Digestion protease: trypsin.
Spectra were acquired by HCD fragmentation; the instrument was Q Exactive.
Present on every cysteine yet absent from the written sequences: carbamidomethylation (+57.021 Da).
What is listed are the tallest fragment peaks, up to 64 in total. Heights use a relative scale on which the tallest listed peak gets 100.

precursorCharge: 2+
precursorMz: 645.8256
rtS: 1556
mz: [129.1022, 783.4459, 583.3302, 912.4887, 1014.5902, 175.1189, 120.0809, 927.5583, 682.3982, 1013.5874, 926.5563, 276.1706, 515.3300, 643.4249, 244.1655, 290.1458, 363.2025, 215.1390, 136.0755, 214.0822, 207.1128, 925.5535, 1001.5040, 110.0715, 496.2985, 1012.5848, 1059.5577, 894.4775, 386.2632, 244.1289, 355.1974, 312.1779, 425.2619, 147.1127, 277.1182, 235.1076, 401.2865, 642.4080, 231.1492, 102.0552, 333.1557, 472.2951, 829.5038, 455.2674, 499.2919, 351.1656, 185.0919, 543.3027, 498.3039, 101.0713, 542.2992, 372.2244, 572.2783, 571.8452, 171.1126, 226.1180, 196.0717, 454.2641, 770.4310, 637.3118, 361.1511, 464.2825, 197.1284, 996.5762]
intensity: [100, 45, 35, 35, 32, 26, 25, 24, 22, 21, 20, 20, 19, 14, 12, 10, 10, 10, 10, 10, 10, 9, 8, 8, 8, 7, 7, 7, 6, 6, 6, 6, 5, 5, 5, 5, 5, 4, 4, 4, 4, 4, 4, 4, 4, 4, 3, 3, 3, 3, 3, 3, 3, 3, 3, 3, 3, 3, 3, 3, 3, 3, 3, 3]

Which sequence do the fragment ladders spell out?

Precursor record: m/z 645.8256 | charge 2+ | neutral mass 1289.637 Da.

y series, read from the C-terminus, starting from water plus a proton (19.018):
y1 175.1189: +156.1011 = R
y2 312.1779: +137.0590 = H
y3 425.2619: +113.0840 = L/I
y4 496.2985: +71.0366 = A
y5 583.3302: +87.0317 = S
y6 682.3982: +99.0680 = V
y7 783.4459: +101.0477 = T
y8 912.4887: +129.0428 = tentatively E
y9 1059.5577: +147.0690 = F
What remains between the final y ion and the whole peptide (MH+)? 231.09 = a mass that would fit A + C(+57.02)

That gives (231.09 Da)F(129.0428 Da)TVSALHR; these steps do not settle the rest. I and L are not distinguished.

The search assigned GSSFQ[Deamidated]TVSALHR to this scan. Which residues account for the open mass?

GSS accounts for the 231.09 gap (calc. 231.086).
Q[Deamidated] accounts for the 129.0428 gap (calc. 129.043).
Calculated mass 1289.636 Da; observed 1289.637 Da.

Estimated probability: 99%
Matched peaks: imm H = 110.0715 | imm F = 120.0809 | y1 = 175.1189 | b3-H2O = 214.0822 | y2 = 312.1779 | b4-H2O = 361.1511 | y3 = 425.2619 | y4 = 496.2985 | y5 = 583.3302 | precursor-NH3^2+ = 637.3118 | y6 = 682.3982 | y7 = 783.4459 | y8-H2O = 894.4775 | y8 = 912.4887 | y9 = 1059.5577